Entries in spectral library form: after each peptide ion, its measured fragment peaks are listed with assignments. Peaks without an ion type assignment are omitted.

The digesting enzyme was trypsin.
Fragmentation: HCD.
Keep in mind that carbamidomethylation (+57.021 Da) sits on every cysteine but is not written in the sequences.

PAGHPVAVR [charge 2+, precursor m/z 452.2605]
70.066	92 imm. P
72.081	7 imm. V
110.072	100 imm. H
112.087	4 imm. R-NH3
141.102	27 a2
143.118	6 internal VA-CO
158.092	9 y1-NH3
167.093	42 internal GH-CO
169.097	12 b2
169.133	15 internal PV-CO
171.113	8 internal VA
175.119	37 y1
195.088	18 internal GH
197.128	14 internal PV
226.118	10 b3
257.160	5 y2-NH3
266.124	10 internal AGH
268.165	22 internal PVA
271.176	4 y5++
328.198	7 y3-NH3
335.182	16 a4
345.224	6 y3
363.177	6 b4
367.234	5 internal PVAV
444.292	5 y4
524.319	8 y5-NH3
541.345	78 y5
735.425	8 y7
806.462	7 y8
Certainty: 99%